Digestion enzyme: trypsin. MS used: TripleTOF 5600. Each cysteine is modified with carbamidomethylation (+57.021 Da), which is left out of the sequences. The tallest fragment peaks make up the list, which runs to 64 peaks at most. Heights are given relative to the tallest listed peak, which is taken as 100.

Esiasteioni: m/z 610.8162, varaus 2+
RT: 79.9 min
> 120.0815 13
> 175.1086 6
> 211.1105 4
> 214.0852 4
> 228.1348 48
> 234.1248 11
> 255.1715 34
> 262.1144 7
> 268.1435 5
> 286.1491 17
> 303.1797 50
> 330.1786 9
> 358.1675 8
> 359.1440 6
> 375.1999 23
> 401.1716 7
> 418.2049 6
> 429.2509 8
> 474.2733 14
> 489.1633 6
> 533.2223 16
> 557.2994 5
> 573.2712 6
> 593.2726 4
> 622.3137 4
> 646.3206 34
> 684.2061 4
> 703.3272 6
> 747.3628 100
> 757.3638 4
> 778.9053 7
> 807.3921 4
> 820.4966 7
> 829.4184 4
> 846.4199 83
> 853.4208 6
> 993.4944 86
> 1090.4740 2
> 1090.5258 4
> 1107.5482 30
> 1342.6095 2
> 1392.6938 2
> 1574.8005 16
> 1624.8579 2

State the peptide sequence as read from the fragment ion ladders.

With m/z 610.8162 and charge 2+, the precursor has a neutral mass of 1219.618 Da.

Start at 19.018 (water plus a proton) and follow the y series from the C-terminus:
y2 303.1797: +284.1619 = possibly Q + R (order not shown)
y3 418.2049: +115.0252 = D
y4 533.2223: +115.0174 = D
y5 646.3206: +113.0983 = L/I
y6 747.3628: +101.0422 = T
y7 846.4199: +99.0571 = V
y8 993.4944: +147.0745 = F
y9 1107.5482: +114.0538 = N
Subtract the last y ion from the whole peptide (MH+): 113.08 = L/I

b ladder, starting at 1.007 for a proton, read from the N-terminus:
b2 228.1348: +227.1275 = possibly A + R, or L/I + N, or Q + V (order not shown)
b3 375.1999: +147.0651 = F
b4 474.2733: +99.0734 = V

Putting the steps together: LNFVTLDD<284.1619>. This is not a full sequence. L is written for L/I.

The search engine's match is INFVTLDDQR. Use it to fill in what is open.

284.1619 Da is QR, whose residues add up to 284.160.
Its calculated mass is 1219.620 Da, and the precursor gives 1219.618.

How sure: 99%
Peak assignments: 120.0815 [imm F] | 211.1105 [b2-NH3+] | 228.1348 [b2+] | 286.1491 [y2-NH3+] | 303.1797 [y2+] | 375.1999 [b3+] | 401.1716 [y3-NH3+] | 418.2049 [y3+] | 474.2733 [b4+] | 533.2223 [y4+] | 557.2994 [b5-H2O+] | 646.3206 [y5+] | 747.3628 [y6+] | 829.4184 [y7-NH3+] | 846.4199 [y7+] | 993.4944 [y8+] | 1090.5258 [y9-NH3+] | 1107.5482 [y9+]